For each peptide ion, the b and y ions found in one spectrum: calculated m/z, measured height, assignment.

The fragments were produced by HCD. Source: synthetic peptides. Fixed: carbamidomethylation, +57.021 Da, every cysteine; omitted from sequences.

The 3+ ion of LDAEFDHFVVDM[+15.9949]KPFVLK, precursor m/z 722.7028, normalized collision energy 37
147.113;35 y1
229.118;100 b2
260.197;32 y2
300.155;19 b3
359.265;16 y3
414.680;2 b7^2+
429.198;4 b4
439.762;6 y7^2+
497.276;2 y8^2+
506.334;6 y4
576.266;2 b5
603.386;86 y5
691.293;2 b6
731.481;9 y6
738.408;5 y12^2+
828.352;16 b7
869.455;3 y14^2+
878.517;7 y7
969.495;4 y16^2+
975.421;15 b8
993.544;9 y8
1027.009;2 y17^2+
1074.489;7 b9
1092.612;11 y9
1173.557;3 b10
1191.681;7 y10
1288.584;5 b11
1338.749;5 y11

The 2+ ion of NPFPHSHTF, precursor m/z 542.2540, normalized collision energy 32
166.086;25 y1
212.103;23 b2
267.134;16 y2
314.646;4 y5^2+
359.171;40 b3
363.172;17 y6^2+
404.193;13 y3
436.706;9 y7^2+
485.233;10 y8^2+
491.225;17 y4
628.284;18 y5
725.337;100 y6
872.405;12 y7

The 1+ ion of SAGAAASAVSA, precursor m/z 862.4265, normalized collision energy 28
159.076;4 b2
177.087;2 y2
216.098;5 b3
276.155;4 y3
287.135;16 b4
358.172;65 b5
429.209;70 b6
434.225;9 y5
505.262;12 y6
516.241;61 b7
576.299;5 y7
587.278;100 b8
686.347;85 b9
773.379;23 b10

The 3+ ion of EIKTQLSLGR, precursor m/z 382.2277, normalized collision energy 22
173.116;3 y3^2+
175.119;3 y1
216.632;8 y4^2+
232.140;28 y2
273.174;3 y5^2+
345.224;46 y3
432.257;100 y4
451.775;13 y8^2+
508.317;2 y9^2+
545.341;13 y5
600.335;3 b5